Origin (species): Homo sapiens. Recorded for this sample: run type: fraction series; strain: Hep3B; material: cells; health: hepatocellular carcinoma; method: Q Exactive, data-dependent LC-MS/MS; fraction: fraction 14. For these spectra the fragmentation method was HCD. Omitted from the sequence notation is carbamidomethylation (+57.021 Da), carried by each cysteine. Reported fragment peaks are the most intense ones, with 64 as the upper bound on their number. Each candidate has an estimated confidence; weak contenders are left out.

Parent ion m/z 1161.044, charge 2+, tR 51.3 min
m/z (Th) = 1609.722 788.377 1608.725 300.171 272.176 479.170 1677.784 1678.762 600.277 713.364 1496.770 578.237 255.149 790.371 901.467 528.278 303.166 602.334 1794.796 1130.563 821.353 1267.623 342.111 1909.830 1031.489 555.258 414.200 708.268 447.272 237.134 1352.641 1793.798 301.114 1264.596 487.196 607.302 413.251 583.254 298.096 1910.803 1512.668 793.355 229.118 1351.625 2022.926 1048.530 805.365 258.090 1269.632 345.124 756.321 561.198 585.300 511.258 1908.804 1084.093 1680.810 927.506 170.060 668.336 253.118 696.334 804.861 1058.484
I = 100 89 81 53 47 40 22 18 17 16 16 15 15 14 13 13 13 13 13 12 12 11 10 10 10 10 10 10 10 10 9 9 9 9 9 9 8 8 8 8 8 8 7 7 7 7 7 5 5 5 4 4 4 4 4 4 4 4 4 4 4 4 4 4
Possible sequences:
1. WLLDGQPCSSEFLPIVHCY - very high, 99%
Calculated monoisotopic mass: 2320.0657 Da; Protein's organism: Homo sapiens; Measured neutral mass: 2320.073 Da
Matched peaks: {"y2": 342.111, "y3": 479.170, "y4": 578.237, "y6": 788.377, "y7": 901.467, "y8": 1048.530, "y10": 1264.596, "y11": 1351.625, "y13": 1608.725, "y13++": 804.861, "y15": 1793.798, "y16": 1908.804, "b2": 300.171, "b3": 413.251, "b4": 528.278, "b5": 585.300, "b6": 713.364, "b6-NH3": 696.334, "a2": 272.176, "internal LD": 229.118, "internal VH": 237.134, "internal PC": 258.090, "internal HC": 298.096, "internal DGQ": 301.114, "internal PCS": 345.124, "internal LDGQ": 414.200, "internal PIVH": 447.272, "internal PCSSE": 561.198, "internal PIVHC": 607.302, "internal PCSSEF": 708.268, "y13 13C": 1609.722, "y15 13C": 1794.796}